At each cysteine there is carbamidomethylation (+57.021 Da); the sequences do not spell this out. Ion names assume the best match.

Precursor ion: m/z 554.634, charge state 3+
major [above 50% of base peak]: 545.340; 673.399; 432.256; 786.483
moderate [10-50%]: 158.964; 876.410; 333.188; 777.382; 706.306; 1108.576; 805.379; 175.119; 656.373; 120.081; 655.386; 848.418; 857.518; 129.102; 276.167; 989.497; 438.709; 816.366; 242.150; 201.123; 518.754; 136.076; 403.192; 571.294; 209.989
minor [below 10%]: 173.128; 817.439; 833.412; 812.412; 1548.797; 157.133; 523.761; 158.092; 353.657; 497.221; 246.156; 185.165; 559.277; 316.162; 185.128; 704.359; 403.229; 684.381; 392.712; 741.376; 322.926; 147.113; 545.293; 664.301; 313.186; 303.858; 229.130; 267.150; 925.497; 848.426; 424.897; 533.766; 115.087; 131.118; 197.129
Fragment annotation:
157.133 → int. AL-CO
158.092 → y1-NH3
173.128 → a2
175.119 → y1
185.128 → int. AL
201.123 → b2
229.130 → y2-NH3
242.150 → int. LQ
246.156 → y2
313.186 → int. ALQ
316.162 → y3-NH3
333.188 → y3
353.657 → b6²⁺
403.192 → b7²⁺
432.256 → y4
438.709 → b8²⁺
545.340 → y5
559.277 → b5
655.386 → y6-H2O
656.373 → y6-NH3
673.399 → y6
706.306 → b6
741.376 → b7-CH4SO
777.382 → a7
786.483 → y7
805.379 → b7
812.412 → b8-CH4SO
848.418 → a8
857.518 → y8
876.410 → b8
925.497 → b9-CH4SO
989.497 → b9
1548.797 → y14
Ranking:
1. LSDKDM[Oxidation]VALQLVSAR | confident
Mods: oxidation on M6
Formula: C70H124N20O24S
Calculated monoisotopic mass: 1660.8818 Da
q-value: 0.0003
Protein match: Uncharacterized protein (NVIE_013300, A0A060HQW8)
Residues: 83-97
Observed mass: 1660.880 Da

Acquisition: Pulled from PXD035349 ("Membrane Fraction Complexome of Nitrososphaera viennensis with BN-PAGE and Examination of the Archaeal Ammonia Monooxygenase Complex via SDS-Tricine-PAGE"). Taxonomy: Nitrososphaera viennensis EN76. Sample conditions: strain: EN76; material: membrane fraction; medium: freshwater medium with ammonium chloride and pyruvate; setting: continuous bioreactor culture; extract: n-dodecyl-beta-D-maltoside solubilised membrane proteins, gel bands. Protease for the digest: trypsin. Acquired on Q Exactive HF. Fragments with a clear isotope pattern were recalculated as singly charged ions.